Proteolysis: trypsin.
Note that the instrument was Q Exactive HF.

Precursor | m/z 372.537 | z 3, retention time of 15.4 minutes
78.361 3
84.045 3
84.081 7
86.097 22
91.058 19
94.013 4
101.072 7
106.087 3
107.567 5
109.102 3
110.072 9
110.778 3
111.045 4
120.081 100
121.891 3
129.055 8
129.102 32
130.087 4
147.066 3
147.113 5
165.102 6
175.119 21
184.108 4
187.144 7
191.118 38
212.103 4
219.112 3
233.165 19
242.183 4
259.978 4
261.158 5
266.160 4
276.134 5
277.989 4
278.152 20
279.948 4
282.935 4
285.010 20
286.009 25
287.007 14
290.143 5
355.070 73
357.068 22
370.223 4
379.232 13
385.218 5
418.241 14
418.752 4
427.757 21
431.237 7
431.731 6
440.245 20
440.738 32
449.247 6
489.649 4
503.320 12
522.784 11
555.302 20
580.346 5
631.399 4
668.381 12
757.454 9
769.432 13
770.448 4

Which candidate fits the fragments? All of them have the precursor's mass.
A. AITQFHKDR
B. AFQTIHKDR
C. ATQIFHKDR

Chosen: B (AFQTIHKDR).

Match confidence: confident
Annotation: [(84.045, "imm Q-NH3"), (84.081, "imm K-NH3"), (86.097, "imm L/I"), (101.072, "imm Q"), (110.072, "imm H"), (120.081, "imm F"), (175.119, "y1+"), (191.118, "a2+"), (219.112, "b2+"), (266.160, "internal HK"), (276.134, "internal FQ"), (278.152, "y4++"), (290.143, "y2+"), (385.218, "y6++"), (418.241, "y3+"), (440.245, "y7-H2O++"), (440.738, "y7-NH3++"), (449.247, "y7++"), (522.784, "y8++"), (555.302, "y4+"), (668.381, "y5+"), (769.432, "y6+")]